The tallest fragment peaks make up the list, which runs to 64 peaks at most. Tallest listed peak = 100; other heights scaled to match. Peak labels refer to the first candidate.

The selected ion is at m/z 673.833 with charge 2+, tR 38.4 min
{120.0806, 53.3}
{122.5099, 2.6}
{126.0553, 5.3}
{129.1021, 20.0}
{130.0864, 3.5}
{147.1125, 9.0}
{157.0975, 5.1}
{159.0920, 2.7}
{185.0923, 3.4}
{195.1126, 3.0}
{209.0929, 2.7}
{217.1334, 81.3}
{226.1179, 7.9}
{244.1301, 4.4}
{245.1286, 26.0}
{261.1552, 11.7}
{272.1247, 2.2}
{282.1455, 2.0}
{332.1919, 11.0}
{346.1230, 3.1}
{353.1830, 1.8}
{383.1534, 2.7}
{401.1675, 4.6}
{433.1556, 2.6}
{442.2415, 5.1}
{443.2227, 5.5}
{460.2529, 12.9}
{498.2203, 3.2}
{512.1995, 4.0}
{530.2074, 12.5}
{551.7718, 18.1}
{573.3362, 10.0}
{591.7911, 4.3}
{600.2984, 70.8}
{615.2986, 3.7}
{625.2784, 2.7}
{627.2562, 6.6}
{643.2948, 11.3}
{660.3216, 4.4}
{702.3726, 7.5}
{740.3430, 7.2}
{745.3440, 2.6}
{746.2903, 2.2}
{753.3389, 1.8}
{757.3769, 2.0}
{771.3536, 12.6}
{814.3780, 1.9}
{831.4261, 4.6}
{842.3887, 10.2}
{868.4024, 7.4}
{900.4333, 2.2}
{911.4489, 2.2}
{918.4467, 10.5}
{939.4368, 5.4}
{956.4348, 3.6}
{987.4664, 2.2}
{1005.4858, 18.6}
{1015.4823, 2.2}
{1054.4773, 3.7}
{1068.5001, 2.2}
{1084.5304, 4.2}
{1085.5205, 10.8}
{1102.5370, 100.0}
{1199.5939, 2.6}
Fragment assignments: 120.0806: imm(F), 129.1021: y1-18, 130.0864: y1-17, 147.1125: y1, 157.0975: int. PS-28, 185.0923: int. PS, 195.1126: int. PP, 217.1334: a2, 244.1301: y2-17, 245.1286: b2, 261.1552: y2, 272.1247: int. PSS, 282.1455: int. PPS, 332.1919: y3, 346.1230: int. SEE, 401.1675: int. PSSE, 433.1556: int. SSEE, 442.2415: y4-18, 443.2227: y4-17, 460.2529: y4, 498.2203: int. PPSSE, 530.2074: int. PSSEE, 551.7718: y10^2, 573.3362: y5, 591.7911: y11-17^2, 600.2984: y11^2, 643.2948: int. PSSEEL, 702.3726: y6, 831.4261: y7, 900.4333: y8-18, 918.4467: y8, 987.4664: y9-18, 1005.4858: y9, 1015.4823: b9, 1068.5001: b10-18, 1084.5304: y10-18, 1085.5205: y10-17, 1102.5370: y10, 1199.5939: y11
Proposed peptides: {"FPPSSEELQANK": "99%"}
Mods: none | Molecular formula: C59H91N15O21 | Share of listed intensity explained: 84% | Cleavages seen: 11 of 11

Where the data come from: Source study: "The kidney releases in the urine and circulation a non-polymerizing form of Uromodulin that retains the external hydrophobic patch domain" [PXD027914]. Organism of origin: Homo sapiens. Conditions of this sample: material: urine; method: Orbitrap Exploris 480, FAIMS 3 compensation voltages, 180 min gradient. The digest was prepared with trypsin. The data were collected using HCD fragmentation.